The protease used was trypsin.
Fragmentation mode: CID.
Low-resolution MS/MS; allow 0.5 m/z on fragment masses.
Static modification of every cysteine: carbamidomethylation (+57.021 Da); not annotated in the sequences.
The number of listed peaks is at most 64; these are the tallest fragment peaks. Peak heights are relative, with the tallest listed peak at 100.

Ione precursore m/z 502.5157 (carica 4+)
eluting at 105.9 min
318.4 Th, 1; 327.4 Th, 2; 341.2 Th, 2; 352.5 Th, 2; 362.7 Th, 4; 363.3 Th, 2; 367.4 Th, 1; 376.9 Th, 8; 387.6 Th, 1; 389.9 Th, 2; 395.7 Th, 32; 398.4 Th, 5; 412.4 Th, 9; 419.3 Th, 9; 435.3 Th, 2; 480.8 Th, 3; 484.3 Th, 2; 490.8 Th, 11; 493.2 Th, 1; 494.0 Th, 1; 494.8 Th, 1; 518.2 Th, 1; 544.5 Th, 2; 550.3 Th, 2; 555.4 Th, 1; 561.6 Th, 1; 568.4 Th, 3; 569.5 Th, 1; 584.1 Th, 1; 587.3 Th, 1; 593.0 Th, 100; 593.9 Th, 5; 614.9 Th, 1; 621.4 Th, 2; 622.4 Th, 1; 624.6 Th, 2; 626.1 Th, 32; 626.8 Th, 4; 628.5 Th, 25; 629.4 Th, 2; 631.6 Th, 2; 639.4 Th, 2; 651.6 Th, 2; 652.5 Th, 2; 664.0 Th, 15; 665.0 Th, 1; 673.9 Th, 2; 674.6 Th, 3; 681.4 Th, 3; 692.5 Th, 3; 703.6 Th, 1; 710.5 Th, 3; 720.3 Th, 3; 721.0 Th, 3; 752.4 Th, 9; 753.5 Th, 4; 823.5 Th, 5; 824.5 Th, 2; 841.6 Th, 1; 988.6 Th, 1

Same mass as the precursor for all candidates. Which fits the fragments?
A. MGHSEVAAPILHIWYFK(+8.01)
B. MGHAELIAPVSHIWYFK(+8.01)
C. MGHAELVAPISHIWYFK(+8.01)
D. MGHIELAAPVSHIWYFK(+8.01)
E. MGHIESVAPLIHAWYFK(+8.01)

D

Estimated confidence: very high, 99%
Annotated peaks:
b6^2+ 341.2
b7^2+ 376.9
y9^3+ 395.7
b8^2+ 412.4
y10^3+ 419.3
y12^3+ 480.8
y8^2+ 544.5
b5-18 550.3
b5 568.4
b5 13C 569.5
y9^2+ 593.0
y16^3+ 626.1
y10^2+ 628.5
y11^2+ 664.0
b6 681.4
b7 752.4
b7 13C 753.5
b8 823.5
b8 13C 824.5